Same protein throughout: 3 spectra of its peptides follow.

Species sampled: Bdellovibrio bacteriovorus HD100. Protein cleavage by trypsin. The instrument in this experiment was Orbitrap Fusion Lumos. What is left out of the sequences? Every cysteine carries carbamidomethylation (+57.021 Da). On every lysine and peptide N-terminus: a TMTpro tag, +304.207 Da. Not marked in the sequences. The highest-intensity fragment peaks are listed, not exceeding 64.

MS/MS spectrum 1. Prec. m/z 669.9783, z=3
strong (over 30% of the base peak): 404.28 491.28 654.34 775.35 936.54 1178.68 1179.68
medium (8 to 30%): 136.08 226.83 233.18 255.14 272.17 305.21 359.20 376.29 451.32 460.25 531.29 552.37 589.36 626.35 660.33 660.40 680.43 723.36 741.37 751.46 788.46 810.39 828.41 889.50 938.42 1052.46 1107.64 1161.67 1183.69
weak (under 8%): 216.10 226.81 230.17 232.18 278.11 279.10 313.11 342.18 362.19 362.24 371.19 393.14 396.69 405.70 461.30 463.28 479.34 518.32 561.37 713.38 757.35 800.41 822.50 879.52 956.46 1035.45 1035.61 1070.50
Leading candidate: GEYSSQNYDEATSPR, 99%
Annotated peaks: Y immonium at 136.08, int SQ at 216.10, y2-17 at 255.14, y2 at 272.17, int NY at 278.11, int YD at 279.10, cleaved tag at 305.21, y3-17 at 342.18, y3 at 359.20, b1 at 362.24, int NYD at 393.14, y4 at 460.25, a2 at 463.28, b2 at 491.28, y5 at 531.29, a3 at 626.35, b3 at 654.34, y6 at 660.33, a4 at 713.38, b4-18 at 723.36, b4 at 741.37, y7-18 at 757.35, y7 at 775.35, a5 at 800.41, b5-18 at 810.39, b5 at 828.41, y8 at 938.42, b6 at 956.46, y9 at 1052.46, b7 at 1070.50
Likely interfering peptide: VGGAAQTK, charge 2, m/z 670.41; its peaks: y1 at 451.32, b2 at 461.30, b3 at 518.32, y2 at 552.37, b4 at 589.36, b5 at 660.40, y3 at 680.43, y4 at 751.46, b6 at 788.46, y5 at 822.50, y6 at 879.52, b7 at 889.50, y7 at 936.54

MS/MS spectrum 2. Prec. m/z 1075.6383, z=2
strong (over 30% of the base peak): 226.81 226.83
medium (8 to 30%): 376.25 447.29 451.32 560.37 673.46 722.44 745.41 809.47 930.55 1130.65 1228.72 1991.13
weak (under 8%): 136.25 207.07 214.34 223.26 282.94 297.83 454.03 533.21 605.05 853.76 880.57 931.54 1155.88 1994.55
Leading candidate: AALLEQQAVLSAAEK, 99%
Annotated peaks: b1 at 376.25, b2 at 447.29, y1 at 451.32, b3 at 560.37, b4 at 673.46, y4 at 722.44, y5 at 809.47, b6 at 930.55, b9 at 1228.72

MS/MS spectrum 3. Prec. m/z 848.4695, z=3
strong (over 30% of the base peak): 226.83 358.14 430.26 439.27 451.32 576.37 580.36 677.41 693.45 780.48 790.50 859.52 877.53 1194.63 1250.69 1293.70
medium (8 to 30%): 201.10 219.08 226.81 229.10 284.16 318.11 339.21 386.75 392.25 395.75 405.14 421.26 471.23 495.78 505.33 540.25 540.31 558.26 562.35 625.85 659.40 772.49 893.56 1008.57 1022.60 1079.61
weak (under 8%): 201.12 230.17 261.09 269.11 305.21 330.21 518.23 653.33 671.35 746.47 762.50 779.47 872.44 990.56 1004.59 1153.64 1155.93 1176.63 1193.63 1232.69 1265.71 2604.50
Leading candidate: SLATLSMADVPMELSLEK, 99%
Annotated peaks: int PM-28 at 201.10, int LS at 201.12, int SM at 219.08, int PM at 229.10, int ME at 261.09, cleaved tag at 305.21, int MAD at 318.11, int PME at 358.14, b1 at 392.25, int SMAD at 405.14, y1 at 451.32, int PMEL at 471.23, b2 at 505.33, int PMELS at 558.26, y2-18 at 562.35, b3 at 576.37, y2 at 580.36, y8^2 at 625.85, b4-18 at 659.40, b4 at 677.41, y3 at 693.45, a5 at 762.50, b5-18 at 772.49, y4 at 780.48, b5 at 790.50, b6-18 at 859.52, b6 at 877.53, y5 at 893.56, b7-18 at 990.56, y6-18 at 1004.59, b7 at 1008.57, y6 at 1022.60, b8 at 1079.61, y7 at 1153.64, b9-18 at 1176.63, b9 at 1194.63, y8-18 at 1232.69, y8 at 1250.69, a10 at 1265.71, b10 at 1293.70

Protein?
Putative serine/threonine protein phosphatase (Bd2641, Q6MJX5).

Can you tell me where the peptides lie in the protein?
AALLEQQAVLSAAEK (187-201), SLATLSMADVPMELSLEK (261-278), GEYSSQNYDEATSPR (597-611).

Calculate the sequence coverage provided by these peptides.
48 of 668 residues covered (7%).